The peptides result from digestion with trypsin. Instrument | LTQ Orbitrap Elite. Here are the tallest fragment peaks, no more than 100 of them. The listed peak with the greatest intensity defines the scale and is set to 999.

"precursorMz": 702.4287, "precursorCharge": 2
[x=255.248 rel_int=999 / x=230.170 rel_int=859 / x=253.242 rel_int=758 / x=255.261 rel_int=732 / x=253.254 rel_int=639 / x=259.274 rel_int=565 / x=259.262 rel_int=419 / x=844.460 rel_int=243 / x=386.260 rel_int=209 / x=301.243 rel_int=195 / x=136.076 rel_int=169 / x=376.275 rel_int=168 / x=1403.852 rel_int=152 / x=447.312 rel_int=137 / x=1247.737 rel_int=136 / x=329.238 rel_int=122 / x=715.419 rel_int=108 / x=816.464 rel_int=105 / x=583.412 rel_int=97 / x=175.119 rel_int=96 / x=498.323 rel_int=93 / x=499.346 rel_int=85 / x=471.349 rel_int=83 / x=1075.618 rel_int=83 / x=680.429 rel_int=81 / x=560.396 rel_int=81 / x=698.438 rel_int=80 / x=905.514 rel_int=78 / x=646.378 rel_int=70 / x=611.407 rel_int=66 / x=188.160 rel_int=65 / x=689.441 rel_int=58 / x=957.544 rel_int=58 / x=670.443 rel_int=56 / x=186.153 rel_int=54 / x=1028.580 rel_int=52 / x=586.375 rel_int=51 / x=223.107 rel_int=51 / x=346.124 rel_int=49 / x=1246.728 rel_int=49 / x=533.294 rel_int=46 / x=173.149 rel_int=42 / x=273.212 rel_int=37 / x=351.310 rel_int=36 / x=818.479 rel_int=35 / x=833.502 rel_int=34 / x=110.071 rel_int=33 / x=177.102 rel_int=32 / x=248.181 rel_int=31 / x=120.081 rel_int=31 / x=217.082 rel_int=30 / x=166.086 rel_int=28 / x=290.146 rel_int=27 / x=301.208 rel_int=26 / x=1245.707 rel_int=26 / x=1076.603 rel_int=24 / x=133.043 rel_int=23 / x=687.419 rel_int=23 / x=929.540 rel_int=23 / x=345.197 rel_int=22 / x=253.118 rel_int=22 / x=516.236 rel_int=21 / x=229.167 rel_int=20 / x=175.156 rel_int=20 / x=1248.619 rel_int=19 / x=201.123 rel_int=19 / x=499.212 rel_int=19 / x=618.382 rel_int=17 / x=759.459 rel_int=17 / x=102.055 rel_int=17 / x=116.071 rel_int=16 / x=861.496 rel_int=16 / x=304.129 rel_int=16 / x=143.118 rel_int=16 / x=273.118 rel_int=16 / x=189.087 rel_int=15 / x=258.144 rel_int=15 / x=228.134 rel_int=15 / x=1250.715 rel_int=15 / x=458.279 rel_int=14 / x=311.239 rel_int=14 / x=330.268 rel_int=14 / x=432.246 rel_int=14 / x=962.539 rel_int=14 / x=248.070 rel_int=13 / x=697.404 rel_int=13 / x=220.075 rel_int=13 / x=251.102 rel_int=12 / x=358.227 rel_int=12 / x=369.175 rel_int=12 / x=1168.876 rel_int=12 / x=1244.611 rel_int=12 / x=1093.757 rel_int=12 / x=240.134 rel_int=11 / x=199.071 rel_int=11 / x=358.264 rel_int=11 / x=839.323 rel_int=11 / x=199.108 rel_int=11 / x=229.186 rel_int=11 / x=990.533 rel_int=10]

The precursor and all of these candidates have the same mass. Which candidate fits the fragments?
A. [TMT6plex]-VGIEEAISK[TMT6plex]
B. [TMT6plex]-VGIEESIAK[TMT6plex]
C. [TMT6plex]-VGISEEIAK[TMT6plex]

Answer: C
How many b and y ions does each candidate match? 7 for A, 11 for B and 15 for C.

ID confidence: confident, 99%
Interpreted peaks: intact tag = 230.170, b_6 = 844.460, b_2 = 386.260, a_1 = 301.243, y_1 = 376.275, parent = 1403.852, y_2 = 447.312, b_1 = 329.238, b_5 = 715.419, a_6 = 816.464, b_3 = 499.346, a_3 = 471.349, y_8 = 1075.618, y_3 = 560.396, y_6 = 905.514, y_4 = 689.441, b_7 = 957.544, b_8 = 1028.580, b_4 = 586.375, y_5 = 818.479, a_5 = 687.419, immonium E = 102.055, b_5-H2O = 697.404, a_2 = 358.264